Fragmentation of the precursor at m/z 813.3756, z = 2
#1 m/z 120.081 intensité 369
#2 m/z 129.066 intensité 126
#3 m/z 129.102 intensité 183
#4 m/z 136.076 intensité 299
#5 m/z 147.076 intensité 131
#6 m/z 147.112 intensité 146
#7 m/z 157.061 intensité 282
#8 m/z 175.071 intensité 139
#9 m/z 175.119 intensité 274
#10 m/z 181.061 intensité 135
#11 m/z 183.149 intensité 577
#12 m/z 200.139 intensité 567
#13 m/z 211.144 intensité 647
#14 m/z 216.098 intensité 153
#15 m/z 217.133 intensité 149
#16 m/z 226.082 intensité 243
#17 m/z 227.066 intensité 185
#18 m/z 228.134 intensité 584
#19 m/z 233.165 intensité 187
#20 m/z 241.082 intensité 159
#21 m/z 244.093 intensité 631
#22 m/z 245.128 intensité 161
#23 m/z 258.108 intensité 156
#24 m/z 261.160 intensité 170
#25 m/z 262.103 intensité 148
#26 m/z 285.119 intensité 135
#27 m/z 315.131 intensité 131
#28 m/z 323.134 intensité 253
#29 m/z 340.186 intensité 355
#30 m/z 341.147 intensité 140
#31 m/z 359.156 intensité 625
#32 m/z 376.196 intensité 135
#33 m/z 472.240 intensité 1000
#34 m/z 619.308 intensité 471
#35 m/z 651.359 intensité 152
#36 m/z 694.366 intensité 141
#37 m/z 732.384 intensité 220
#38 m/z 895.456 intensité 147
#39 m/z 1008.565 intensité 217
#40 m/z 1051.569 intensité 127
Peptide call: SSQNNEAYLFIN[Ammonia-loss]DK
Match confidence: 0.75
Runners-up: none
Measured neutral mass: 1624.737 Da
Fragment assignments:
| m/z | ion |
|---|---|
| 147.112 | y1 |
| 359.156 | y3 |
| 472.240 | y4 |
| 619.308 | y5 |
| 895.456 | y7 |
| 175.071 | b2 |
| 129.102 | y1-H2O |
| 341.147 | y3-H2O |
| 157.061 | b2-H2O |
| 285.119 | b3-H2O |
| 147.076 | a2 |
| 315.131 | int. NEA |
| 120.081 | immonium F |
| 136.076 | immonium Y |

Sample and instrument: Proteins were digested with trypsin. The peptide ions were fragmented by HCD.